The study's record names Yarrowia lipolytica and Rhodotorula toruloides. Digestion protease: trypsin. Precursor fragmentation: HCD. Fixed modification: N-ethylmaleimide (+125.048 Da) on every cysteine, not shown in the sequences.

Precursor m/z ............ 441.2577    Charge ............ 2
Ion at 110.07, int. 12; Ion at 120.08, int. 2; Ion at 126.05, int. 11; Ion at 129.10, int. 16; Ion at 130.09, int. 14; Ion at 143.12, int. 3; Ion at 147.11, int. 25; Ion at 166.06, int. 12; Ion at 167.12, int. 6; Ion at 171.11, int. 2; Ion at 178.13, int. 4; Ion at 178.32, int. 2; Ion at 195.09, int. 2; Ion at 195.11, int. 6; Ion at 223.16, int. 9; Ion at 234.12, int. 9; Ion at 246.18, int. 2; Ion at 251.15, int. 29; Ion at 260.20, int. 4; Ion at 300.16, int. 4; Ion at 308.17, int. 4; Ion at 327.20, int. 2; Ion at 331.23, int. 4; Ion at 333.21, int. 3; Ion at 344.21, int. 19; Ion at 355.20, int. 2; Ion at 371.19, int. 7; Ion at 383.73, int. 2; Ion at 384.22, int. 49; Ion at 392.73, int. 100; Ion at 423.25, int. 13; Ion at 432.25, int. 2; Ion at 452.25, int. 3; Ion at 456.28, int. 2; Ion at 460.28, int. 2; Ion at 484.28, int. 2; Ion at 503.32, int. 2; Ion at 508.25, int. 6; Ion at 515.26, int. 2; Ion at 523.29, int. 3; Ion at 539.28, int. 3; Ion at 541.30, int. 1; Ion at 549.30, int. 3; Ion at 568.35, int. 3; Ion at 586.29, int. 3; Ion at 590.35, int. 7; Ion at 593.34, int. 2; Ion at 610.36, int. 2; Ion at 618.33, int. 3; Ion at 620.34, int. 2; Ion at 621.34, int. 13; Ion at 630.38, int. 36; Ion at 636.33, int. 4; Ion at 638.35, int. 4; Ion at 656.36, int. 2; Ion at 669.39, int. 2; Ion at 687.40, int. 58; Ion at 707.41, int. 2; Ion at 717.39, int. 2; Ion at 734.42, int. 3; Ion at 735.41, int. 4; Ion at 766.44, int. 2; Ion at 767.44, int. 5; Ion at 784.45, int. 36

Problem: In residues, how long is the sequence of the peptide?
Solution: 9 residues long.

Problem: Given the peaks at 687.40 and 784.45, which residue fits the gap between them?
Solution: The gap amounts to 97.05; the matching residue is proline (P) at residue mass 97.05.

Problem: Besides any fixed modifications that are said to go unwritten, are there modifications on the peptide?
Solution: None to report.

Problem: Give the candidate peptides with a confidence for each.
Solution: PPPSGLSVK
Estimated probability: 0.99

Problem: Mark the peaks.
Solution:
y1-H2O	129.10
y1-NH3	130.09
internal GL-CO	143.12
y1	147.11
a2	167.12
internal GL	171.11
b2	195.11
y2	246.18
y3	333.21
y7++	344.21
internal PSGL	355.20
y8-H2O++	383.73
y8++	392.73
prec-H2O++	432.25
internal PPSGL	452.25
y5	503.32
internal PPSGLS	539.28
internal PSGLSV	541.30
b6	549.30
y6	590.35
b7-H2O	618.33
b7	636.33
y7-H2O	669.39
y7	687.40
b8-H2O	717.39
y8-H2O	766.44
y8	784.45

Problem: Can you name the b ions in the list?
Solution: b2, b6 and b7.

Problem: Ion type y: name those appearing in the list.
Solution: y1, y2, y3, y5, y6, y7 and y8.

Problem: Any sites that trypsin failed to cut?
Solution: No.